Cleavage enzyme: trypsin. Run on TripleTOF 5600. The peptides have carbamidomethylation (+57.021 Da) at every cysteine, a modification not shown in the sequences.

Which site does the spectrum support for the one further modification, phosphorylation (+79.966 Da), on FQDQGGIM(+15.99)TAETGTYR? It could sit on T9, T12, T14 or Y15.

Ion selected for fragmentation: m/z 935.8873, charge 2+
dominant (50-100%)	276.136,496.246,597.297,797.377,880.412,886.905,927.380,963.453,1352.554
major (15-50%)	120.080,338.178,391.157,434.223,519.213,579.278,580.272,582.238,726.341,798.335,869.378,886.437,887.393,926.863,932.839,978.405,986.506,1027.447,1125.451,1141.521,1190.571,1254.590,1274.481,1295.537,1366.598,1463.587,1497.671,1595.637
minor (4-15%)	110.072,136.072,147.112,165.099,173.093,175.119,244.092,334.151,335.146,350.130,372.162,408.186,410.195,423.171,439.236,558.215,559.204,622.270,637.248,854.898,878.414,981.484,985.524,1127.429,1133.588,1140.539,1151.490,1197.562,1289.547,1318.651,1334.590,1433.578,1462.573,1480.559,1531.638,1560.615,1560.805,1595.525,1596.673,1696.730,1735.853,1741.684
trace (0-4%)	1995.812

It sits on T9: FQDQGGIM(+15.99)T(+79.97)AETGTYR. The ions y5 at 597.297, y6 at 726.341 and y7 at 797.377 fit T9 and not T12. Ion(s) y4 at 496.246, y5 at 597.297 and y7 at 797.377: match for T9, no match for T14. y4 at 496.246, y5 at 597.297 and y7 at 797.377: consistent with T9, not with Y15.

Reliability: 99%
Peak identities: imm. F (120.080), y1 (175.119), internal-QD (244.092), b2 (276.136), y2 (338.178), b3 (391.157), y3 (439.236), y4 (496.246), b4 (519.213), b5-17 (559.204), y5-18 (579.278), y5-17 (580.272), y5 (597.297), y6 (726.341), y7 (797.377), y14^2 (798.335), y8-98 (880.412), parent-98^2 (886.905), parent-17^2 (927.380), y8 (978.405), y9-98 (1027.447), b10-18 (1127.429), y10-98 (1140.539), y11-98 (1197.562), y12-98 (1254.590), b11 (1274.481), y11 (1295.537), b13-98 (1334.590), y12 (1352.554), y13-17 (1463.587), y14-98 (1497.671), y14-64 (1531.638), y14 (1595.637)